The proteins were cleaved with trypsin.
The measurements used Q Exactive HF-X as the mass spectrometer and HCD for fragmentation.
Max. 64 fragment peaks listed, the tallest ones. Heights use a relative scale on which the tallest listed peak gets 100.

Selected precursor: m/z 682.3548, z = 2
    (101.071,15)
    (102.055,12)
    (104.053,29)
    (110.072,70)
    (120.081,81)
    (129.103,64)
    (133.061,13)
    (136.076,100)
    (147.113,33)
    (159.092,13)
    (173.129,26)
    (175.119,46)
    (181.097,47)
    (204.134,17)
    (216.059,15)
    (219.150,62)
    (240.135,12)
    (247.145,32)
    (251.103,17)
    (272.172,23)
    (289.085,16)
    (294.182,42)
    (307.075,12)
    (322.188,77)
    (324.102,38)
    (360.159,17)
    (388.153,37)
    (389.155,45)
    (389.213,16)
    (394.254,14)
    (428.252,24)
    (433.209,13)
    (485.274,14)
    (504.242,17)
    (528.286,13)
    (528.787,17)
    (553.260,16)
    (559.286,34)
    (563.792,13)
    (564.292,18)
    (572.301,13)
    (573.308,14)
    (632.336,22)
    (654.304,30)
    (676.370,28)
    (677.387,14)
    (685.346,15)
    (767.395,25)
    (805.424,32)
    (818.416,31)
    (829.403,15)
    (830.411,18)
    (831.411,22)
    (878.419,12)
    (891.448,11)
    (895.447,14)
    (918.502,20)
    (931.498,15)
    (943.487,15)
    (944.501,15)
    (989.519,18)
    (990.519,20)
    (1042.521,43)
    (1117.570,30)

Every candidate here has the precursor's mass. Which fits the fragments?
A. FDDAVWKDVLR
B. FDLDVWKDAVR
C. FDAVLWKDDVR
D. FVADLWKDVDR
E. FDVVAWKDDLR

Result: D, FVADLWKDVDR. Matching b and y ions: 1 for A, 1 for B, 7 for C, 10 for D and 1 for E.

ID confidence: 0.99
Assigned peaks:
y1: 175.119
y3: 389.213
y4: 504.242
y5: 632.336
y6: 818.416
y7: 931.498
y9: 1117.570
y9++: 559.286
b2: 247.145
b4: 433.209
b5-H2O: 528.286
a2: 219.150
F immonium: 120.081
W immonium: 159.092